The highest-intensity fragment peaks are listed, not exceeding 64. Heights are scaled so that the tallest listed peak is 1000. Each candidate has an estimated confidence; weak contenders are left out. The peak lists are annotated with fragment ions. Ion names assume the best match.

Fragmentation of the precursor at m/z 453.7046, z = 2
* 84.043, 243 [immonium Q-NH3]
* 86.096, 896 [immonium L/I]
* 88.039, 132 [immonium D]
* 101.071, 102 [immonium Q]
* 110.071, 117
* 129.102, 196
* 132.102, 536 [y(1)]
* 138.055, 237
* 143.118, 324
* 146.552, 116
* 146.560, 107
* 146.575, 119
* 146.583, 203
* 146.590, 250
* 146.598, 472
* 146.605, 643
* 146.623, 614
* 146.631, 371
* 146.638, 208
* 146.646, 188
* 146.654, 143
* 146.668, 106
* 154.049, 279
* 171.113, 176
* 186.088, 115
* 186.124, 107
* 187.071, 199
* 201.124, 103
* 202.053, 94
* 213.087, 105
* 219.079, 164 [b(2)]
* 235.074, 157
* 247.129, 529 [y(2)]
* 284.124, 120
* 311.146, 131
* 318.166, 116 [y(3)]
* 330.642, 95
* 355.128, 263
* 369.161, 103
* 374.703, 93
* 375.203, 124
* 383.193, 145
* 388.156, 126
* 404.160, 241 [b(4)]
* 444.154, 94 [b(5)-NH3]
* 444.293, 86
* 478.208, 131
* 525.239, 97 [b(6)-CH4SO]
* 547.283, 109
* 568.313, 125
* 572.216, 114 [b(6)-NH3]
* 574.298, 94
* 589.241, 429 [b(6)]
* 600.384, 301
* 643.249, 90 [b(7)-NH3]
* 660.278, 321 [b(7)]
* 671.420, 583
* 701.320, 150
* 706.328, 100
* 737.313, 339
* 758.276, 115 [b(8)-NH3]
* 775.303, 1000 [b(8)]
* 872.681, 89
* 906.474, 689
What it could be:
  AM[+15.9949]GQGQADL [secure, 99%]
Elemental formula: C35H59N11O15S
Theoretical neutral mass: 905.3913 Da
Mass error: +3.7 ppm
Matched intensity: 35%
Backbone bonds with an ion: 5 of 8
Organism: Homo sapiens
Precursor neutral mass: 905.395 Da
Order not shown by the fragments: A1-M2, G3-Q4, G5-Q6

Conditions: Sampled organism(s): Homo sapiens. Recorded for this sample: run type: fraction series; strain: SK-N-MC expressing HLA-A*02:01; material: cells; health: Ewing sarcoma; treatment: untreated; extract: HLA class I peptides (bb7.2 immunoprecipitation); fraction: 1. The workflow contained no protease digestion step. Run on Orbitrap Fusion.